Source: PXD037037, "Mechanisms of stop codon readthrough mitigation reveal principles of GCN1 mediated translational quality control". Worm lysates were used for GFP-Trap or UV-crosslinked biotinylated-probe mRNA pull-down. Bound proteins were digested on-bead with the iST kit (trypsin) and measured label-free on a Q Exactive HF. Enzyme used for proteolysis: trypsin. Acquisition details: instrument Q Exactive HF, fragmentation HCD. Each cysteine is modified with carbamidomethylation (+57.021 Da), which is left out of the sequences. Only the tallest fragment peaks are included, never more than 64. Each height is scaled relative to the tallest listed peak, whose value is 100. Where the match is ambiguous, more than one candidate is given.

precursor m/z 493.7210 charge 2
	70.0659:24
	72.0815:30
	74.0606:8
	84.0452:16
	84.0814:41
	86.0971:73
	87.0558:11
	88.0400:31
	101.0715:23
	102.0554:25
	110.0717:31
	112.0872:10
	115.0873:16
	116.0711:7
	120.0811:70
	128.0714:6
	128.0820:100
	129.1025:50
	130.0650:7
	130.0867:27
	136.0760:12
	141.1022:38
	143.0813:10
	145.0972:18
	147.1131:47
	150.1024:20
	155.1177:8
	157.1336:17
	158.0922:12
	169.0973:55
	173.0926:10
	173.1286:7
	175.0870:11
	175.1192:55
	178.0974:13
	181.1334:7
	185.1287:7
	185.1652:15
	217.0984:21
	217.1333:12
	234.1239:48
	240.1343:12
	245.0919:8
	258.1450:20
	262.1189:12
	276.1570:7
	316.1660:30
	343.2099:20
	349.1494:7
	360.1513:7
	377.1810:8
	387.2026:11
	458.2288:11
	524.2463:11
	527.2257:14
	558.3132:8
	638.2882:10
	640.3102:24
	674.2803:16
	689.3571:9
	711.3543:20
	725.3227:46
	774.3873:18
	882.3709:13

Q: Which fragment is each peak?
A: y1 (175.1192), y3 (377.1810), y4 (524.2463), y5 (638.2882), y6 (725.3227), b2 (262.1189), b3 (349.1494), y1-NH3 (158.0922), y3-NH3 (360.1513), b2-NH3 (245.0919), a1 (87.0558), a2 (234.1239), imm(D) (88.0400), imm(R-NH3) (112.0872), imm(F) (120.0811)

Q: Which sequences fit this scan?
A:
1. NFSNFSDR (prob. 99%)